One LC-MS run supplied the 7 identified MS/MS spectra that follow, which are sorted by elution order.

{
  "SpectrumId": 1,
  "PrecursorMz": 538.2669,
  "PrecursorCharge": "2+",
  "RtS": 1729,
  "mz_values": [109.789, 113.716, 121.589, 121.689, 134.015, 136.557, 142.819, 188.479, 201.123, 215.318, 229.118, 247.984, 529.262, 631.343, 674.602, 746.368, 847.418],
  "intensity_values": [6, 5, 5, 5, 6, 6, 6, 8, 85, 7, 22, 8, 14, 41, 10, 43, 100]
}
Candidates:
1) DLTDDEVLR 0.90
Share of listed intensity explained: 81%; Backbone bonds with an ion: 3 of 8; Taxon: Ferrimicrobium acidiphilum
Assignments:
847.418	y7+
201.123	a2+
746.368	y6+
631.343	y5+
229.118	b2+
529.262	prec-H2O++

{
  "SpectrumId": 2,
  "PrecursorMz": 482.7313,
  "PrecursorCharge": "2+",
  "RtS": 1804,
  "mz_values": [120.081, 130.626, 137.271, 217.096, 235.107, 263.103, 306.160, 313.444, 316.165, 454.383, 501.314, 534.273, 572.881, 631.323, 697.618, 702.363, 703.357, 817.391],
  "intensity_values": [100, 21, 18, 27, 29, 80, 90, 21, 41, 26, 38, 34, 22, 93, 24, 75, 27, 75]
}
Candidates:
1) FDAPLDMR 0.99
Share of listed intensity explained: 73%; Backbone bonds with an ion: 5 of 7; Taxon: Ferrimicrobium acidiphilum
Assignments:
120.081	Imm-F
631.323	y5+
306.160	y2+
263.103	b2+
817.391	y7+
702.363	y6+
316.165	y5++
534.273	y4+
235.107	a2+

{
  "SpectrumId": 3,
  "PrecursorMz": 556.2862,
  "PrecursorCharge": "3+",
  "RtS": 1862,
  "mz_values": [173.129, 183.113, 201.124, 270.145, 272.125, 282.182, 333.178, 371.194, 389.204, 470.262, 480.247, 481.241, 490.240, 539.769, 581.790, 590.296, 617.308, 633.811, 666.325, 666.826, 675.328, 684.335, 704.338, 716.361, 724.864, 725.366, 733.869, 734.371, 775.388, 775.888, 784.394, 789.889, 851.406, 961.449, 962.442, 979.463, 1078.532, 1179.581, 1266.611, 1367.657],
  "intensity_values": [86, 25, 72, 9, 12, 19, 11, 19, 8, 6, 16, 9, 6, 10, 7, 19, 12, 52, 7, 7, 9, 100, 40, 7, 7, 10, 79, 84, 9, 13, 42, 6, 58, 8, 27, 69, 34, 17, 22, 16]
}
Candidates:
1) VTVTSTVQFSHFGEK 0.99
Share of listed intensity explained: 92%; Backbone bonds with an ion: 12 of 14; Taxon: Ferrimicrobium acidiphilum
Assignments:
684.335	y12++
173.129	a2+
734.371	y13++ isotope
733.869	y13++
201.124	b2+
979.463	y8+
851.406	y7+
633.811	y11++
784.394	y14++
704.338	y6+
1078.532	y9+
962.442	y8-NH3+
183.113	b2-H2O+
1266.611	y11+
282.182	b3-H2O+
590.296	y10++
1179.581	y10+
480.247	y4+
1367.657	y12+
775.888	y14-H2O++ isotope
617.308	y5+
333.178	y3+
725.366	y13-H2O++ isotope
539.769	y9++
675.328	y12-H2O++
775.388	y14-H2O++
389.204	int TVTS
961.449	y8-H2O+
724.864	y13-H2O++
470.262	b5-H2O+
490.240	y8++

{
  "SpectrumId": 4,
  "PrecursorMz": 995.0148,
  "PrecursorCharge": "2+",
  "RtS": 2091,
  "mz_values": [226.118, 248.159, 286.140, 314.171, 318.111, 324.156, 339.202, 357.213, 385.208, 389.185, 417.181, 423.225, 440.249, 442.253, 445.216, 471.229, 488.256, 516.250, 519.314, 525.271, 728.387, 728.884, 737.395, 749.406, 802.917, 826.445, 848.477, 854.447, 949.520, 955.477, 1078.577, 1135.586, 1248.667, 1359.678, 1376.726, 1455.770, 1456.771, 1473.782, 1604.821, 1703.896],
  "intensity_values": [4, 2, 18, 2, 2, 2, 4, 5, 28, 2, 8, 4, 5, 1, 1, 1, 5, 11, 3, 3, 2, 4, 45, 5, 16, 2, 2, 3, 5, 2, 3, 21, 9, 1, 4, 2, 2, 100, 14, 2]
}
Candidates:
1) ADVVMPQLGETVTEGTITK 0.99
Share of listed intensity explained: 91%; Backbone bonds with an ion: 11 of 18; Taxon: Ferrimicrobium acidiphilum
Assignments:
1473.782	y14+
737.395	y14++
385.208	b4+
1135.586	y11+
286.140	b3+
802.917	y15++
1604.821	y15+
516.250	b5+
1248.667	y12+
357.213	a4+
488.256	a5+
949.520	y9+
749.406	y7+
1376.726	y13+
339.202	int PQL
728.884	y14-NH3++
226.118	int PQ
525.271	int PQLGE
854.447	b8+
519.314	y5+
1456.771	y14-H2O+ isotope
1455.770	y14-H2O+
314.171	int DVV
848.477	y8+
1703.896	y16+
248.159	y2+
826.445	a8+
728.387	y14-H2O++

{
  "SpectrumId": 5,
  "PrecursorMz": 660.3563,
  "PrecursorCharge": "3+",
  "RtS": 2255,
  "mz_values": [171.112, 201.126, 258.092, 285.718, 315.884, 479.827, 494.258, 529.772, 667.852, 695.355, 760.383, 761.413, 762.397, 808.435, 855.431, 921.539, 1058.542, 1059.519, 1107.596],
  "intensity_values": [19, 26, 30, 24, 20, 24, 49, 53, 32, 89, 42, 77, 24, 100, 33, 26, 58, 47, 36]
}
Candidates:
1) IHHASDVLGGAIIGLC[Carbamidomethyl]FAK 0.90
Share of listed intensity explained: 61%; Backbone bonds with an ion: 5 of 18; Taxon: Ferrimicrobium acidiphilum
Assignments:
808.435	y7+
695.355	y6+
1058.542	b11+
529.772	b11++
494.258	b10++
760.383	b7+
855.431	b8-H2O+
201.126	y2-NH3+
921.539	y8+
171.112	int LG

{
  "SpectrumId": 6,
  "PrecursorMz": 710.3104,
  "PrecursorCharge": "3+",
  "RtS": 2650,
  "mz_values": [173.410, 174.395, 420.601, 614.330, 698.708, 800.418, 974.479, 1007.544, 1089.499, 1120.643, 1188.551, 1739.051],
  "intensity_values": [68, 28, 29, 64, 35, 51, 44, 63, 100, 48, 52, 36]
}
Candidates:
1) ETDTMDTFVDSSWYYLR 0.90
Share of listed intensity explained: 50%; Backbone bonds with an ion: 5 of 16; Taxon: Ferrimicrobium acidiphilum
Assignments:
1089.499	y8+
614.330	y4+
1188.551	y9+
800.418	y5+
974.479	y7+

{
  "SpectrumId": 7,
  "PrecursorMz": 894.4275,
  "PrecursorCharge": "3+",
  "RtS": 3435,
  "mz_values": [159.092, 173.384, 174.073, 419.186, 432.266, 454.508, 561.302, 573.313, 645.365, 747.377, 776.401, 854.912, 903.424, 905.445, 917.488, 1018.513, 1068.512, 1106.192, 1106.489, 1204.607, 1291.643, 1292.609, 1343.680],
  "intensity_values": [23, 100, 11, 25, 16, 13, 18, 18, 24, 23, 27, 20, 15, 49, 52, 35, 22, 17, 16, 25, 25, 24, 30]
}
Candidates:
1) VYNPVWTNPDGFSWIEMLLDER 0.90
Share of listed intensity explained: 40%; Backbone bonds with an ion: 8 of 21; Taxon: Ferrimicrobium acidiphilum
Assignments:
905.445	y7+
1018.513	y8+
776.401	y6+
1204.607	y9+
1291.643	y10+
419.186	y3+
645.365	y5+
159.092	Imm-W
573.313	b5+

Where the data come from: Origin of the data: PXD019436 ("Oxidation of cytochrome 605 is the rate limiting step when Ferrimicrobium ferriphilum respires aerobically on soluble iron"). This one is from Ferrimicrobium acidiphilum DSM 19497. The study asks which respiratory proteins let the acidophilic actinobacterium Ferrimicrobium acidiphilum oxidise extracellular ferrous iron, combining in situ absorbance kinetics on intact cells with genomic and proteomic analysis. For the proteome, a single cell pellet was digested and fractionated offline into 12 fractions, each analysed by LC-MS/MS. The sample: strain: DSM 19497; material: cells. Protease for the digest: trypsin. Data were collected with HCD fragmentation on Orbitrap Fusion.